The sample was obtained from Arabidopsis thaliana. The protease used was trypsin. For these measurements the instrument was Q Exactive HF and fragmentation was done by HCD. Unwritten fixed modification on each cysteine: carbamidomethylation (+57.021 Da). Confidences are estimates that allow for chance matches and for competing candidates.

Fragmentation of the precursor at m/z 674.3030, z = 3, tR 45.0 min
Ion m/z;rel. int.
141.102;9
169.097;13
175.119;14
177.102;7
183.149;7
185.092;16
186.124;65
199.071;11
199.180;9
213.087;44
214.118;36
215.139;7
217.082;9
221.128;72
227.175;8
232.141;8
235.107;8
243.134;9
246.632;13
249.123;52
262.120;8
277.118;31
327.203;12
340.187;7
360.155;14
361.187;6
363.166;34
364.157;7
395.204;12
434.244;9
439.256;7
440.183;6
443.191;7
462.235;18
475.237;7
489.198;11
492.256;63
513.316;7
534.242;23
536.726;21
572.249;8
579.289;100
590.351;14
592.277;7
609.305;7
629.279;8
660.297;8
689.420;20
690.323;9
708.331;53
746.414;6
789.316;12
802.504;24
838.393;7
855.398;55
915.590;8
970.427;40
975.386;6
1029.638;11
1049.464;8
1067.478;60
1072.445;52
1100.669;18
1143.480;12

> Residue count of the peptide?
Peptide length = 17 residues.

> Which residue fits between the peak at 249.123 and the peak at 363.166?
The peaks are 114.043 apart, matching asparagine (N) with residue mass 114.043.

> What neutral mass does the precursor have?
With 1.00728 as the proton mass, (m/z − 1.00728) × 3 = 2019.887 Da.

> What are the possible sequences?
* TFNVFESEPDFESPYGR - 99%

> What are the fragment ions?
y1 (175.12); SP internal (185.09); ES-18 internal (199.07); PD internal (213.09); ES internal (217.08); a2 (221.13); y2 (232.14); y4^2 (246.63); b2 (249.12); FN internal (262.12); FE internal (277.12); PDF internal (360.16); FNV internal (361.19); b3 (363.17); y3 (395.20); b4 (462.24); EPDF internal (489.20); y4 (492.26); y9^2 (534.24); y5 (579.29); b5-17 (592.28); b5 (609.31); y6-18 (690.32); y6 (708.33); y7 (855.40); y8 (970.43); y9-18 (1049.46); y9 (1067.48)
Probable second peptide in the scan: NVLLEFYAPWCGHCQK (3+, m/z 674.65): b2 (214.12); b3 (327.20); y5 (629.28); y6 (789.32); y7 (975.39); y8 (1072.45); y9 (1143.48)